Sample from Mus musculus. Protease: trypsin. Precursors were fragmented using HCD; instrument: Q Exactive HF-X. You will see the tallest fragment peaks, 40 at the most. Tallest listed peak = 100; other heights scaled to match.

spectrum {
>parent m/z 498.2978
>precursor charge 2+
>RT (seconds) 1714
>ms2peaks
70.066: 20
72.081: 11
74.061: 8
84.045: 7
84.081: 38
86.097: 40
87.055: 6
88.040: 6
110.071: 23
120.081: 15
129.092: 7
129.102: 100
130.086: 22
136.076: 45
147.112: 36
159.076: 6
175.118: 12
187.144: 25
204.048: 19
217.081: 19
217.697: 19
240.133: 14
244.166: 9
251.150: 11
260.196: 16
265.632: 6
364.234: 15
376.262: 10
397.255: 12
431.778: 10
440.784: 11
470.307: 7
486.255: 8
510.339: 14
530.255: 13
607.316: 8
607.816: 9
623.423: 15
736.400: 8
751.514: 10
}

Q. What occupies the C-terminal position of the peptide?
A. Lysine (K).

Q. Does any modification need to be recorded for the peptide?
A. Negative.

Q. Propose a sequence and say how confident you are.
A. DEKILHIK
Est. probability: 99%

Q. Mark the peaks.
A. 84.05 is imm(E-H2O) | 84.08 is imm(K-NH3) | 86.10 is imm(L/I) | 88.04 is a1 | 110.07 is imm(H) | 129.10 is y1-H2O | 130.09 is y1-NH3 | 147.11 is y1 | 217.08 is a2 | 260.20 is y2 | 364.23 is internal-ILH | 376.26 is y6(2+) | 397.26 is y3 | 431.78 is y7-H2O(2+) | 440.78 is y7(2+) | 486.26 is b4 | 510.34 is y4 | 623.42 is y5 | 736.40 is b6 | 751.51 is y6

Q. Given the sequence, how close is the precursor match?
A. Calculated m/z: 498.2978; error: -0.1 ppm.

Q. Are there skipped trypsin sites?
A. The sequence shows 1: after K3.

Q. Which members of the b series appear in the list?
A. b4 and b6.